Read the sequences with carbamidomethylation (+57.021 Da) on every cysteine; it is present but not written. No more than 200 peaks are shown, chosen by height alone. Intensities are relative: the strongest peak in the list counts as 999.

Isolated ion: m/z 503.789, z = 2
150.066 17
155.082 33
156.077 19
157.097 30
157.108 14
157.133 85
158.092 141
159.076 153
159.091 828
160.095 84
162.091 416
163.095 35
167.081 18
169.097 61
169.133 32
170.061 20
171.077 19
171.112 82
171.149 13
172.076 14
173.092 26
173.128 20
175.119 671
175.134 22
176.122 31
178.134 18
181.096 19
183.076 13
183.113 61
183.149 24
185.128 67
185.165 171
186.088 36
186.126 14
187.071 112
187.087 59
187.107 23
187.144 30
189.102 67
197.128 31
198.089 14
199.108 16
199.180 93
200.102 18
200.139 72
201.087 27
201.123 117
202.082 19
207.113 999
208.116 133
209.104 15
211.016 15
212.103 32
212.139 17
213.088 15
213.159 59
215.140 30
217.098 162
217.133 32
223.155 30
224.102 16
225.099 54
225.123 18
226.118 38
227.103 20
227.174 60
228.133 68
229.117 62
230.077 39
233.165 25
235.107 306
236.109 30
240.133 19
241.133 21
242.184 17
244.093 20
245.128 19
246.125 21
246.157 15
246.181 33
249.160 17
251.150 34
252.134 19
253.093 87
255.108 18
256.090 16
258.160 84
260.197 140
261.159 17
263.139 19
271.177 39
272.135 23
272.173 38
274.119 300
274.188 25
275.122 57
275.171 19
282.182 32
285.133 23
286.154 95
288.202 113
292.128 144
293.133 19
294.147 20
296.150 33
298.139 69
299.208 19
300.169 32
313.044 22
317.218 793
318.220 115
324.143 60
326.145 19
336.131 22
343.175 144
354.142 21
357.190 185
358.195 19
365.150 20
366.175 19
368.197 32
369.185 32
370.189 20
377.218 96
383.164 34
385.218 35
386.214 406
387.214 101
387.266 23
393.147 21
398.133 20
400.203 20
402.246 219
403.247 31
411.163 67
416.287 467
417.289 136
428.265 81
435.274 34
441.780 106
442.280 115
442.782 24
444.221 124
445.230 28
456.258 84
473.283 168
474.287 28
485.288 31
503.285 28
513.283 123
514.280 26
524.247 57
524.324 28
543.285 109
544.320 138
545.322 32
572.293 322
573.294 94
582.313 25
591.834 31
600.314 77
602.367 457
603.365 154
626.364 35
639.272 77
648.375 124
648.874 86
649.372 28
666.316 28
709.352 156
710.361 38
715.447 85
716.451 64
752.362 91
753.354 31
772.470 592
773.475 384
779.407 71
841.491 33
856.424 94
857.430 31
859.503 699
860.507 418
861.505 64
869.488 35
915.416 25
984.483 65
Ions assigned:
- 260.20: y2 +LK
- 317.22: y3 +G
- 416.29: y4 +V
- 602.37: y5 +W
- 715.45: y6 +L
- 772.47: y7 +G
- 859.50: y8 +S
- 235.11: b2 +FS
- 292.13: b3 +G
- 242.18: y2-H2O
- 299.21: y3-H2O
- 841.49: y8-H2O
- 217.10: b2-H2O
- 274.12: b3-H2O
- 207.11: a2
- 157.10: VG internal
- 258.16: WV-CO internal
- 272.17: LW-CO internal
- 286.15: WV internal
- 300.17: LW internal
- 343.18: WVG internal
- 357.19: GLW internal
- 444.22: SGLW internal
- 456.26: GLWV internal
- 159.09: imm W
- 160.10: imm W iso1
- 208.12: a2 iso1
- 236.11: b2 iso1
- 275.12: b3-H2O iso1
- 293.13: b3 iso1
- 318.22: y3 iso1
- 358.20: GLW internal iso1
- 417.29: y4 iso1
- 603.37: y5 iso1
- 716.45: y6 iso1
- 773.48: y7 iso1
- 860.51: y8 iso1
- 861.51: y8 iso2
Best match: FSGLWVGLK, 0.99
Mods: none
Calculated monoisotopic mass: 1005.5648 Da
Backbone bonds with an ion: 7 of 8
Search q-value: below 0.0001
Organism: Ruegeria pomeroyi
Measured neutral mass: 1005.563 Da
Order not shown by the fragments: L8-K9
Further peaks fit a co-eluting peptide: LGTDHIDLYQFHWPNR, charge 4, m/z 503.75; its peaks: b2 171.11, y1 175.12, y3 386.21, b5 524.25, y4 572.29, y5 709.35, b7 752.36, y6 856.42, y7 984.48

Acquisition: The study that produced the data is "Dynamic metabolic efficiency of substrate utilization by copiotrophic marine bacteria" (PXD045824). The study covers Alteromonas macleodii and Ruegeria pomeroyi DSS-3. Experimental condition: strain: DSS-3; material: cells; medium: glucose + acetate. Proteolytic enzyme: trypsin. The experiment used Orbitrap Fusion as its mass spectrometer.